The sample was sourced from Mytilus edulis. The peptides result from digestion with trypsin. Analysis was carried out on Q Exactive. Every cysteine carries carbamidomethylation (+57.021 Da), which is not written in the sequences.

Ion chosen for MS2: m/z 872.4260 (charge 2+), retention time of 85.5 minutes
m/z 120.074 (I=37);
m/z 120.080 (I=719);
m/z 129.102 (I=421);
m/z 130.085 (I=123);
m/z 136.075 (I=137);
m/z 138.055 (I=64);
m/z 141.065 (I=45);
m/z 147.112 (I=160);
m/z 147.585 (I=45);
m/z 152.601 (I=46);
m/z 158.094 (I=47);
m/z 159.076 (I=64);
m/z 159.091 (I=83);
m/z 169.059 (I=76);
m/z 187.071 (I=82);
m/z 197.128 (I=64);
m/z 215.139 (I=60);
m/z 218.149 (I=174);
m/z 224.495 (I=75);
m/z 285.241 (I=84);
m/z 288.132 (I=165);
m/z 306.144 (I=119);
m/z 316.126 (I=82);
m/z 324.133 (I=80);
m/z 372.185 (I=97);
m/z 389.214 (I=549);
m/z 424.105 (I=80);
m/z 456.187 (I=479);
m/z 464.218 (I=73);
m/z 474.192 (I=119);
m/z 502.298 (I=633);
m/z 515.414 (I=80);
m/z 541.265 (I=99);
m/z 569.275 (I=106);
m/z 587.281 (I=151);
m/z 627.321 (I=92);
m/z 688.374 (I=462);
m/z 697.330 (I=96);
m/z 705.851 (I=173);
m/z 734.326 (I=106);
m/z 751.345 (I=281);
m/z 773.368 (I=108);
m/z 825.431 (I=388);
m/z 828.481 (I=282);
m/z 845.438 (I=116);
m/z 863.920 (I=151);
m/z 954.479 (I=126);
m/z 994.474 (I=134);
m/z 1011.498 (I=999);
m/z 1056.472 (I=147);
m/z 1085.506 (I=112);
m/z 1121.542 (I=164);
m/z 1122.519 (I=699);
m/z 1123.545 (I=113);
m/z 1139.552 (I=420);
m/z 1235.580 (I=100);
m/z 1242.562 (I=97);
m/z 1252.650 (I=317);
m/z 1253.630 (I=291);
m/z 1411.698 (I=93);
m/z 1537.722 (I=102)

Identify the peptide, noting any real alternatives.
EGFGTLQGEHWLGNAK, firm, 99%

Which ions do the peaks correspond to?
1011.498 y9 | 120.080 immonium F | 1122.519 y10-NH3 | 502.298 y5 | 389.214 y4 | 688.374 y6 | 129.102 y1-H2O | 1139.552 y10 | 825.431 y7 | 1252.650 y11 | 218.149 y2 | 705.851 y13²⁺ | 1121.542 y10-H2O | 147.112 y1 | 587.281 b6-H2O | 863.920 precursor-NH3²⁺ | 1056.472 b10 | 994.474 y9-NH3 | 954.479 y8 | 130.085 y1-NH3 | 306.144 a3 | 474.192 b5-H2O | 372.185 y4-NH3 | 1242.562 b11 | 159.091 immonium W | 316.126 b3-H2O | 187.071 b2 | 169.059 b2-H2O | 197.128 internal TL-H2O | 159.076 a2 | 215.139 internal TL

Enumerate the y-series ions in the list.
y1, y2, y4, y5, y6, y7, y8, y9, y10, y11 and y13.

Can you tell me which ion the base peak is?
m/z 1011.498 is identified as y9, representing the last 9 residues (GEHWLGNAK), charge 1+.

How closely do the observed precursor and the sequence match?
Calculated m/z: 872.4261; error: -0.1 ppm.

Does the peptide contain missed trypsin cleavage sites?
The peptide contains none.